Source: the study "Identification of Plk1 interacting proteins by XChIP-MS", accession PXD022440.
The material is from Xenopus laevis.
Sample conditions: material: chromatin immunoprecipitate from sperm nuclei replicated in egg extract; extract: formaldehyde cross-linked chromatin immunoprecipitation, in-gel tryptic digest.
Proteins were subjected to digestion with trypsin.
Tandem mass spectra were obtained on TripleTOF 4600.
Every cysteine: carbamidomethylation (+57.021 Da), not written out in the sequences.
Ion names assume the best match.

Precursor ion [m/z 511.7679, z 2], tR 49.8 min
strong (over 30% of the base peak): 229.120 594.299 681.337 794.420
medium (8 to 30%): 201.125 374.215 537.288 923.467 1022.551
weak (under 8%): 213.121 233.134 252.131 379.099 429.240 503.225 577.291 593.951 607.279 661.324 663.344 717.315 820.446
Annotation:
  374.215 y3 +AQR
  537.288 y4 +Y
  594.299 y5 +G
  681.337 y6 +S
  794.420 y7 +L
  923.467 y8 +E
  229.120 b2 +VE
  429.240 b4 +LS
  201.125 a2
Candidates:
* VELSGYAQR, probability 0.99
Modifications: none; Intensity explained: 78%; Backbone bonds with an ion: 6 of 8; Neutral mass: 1021.521 Da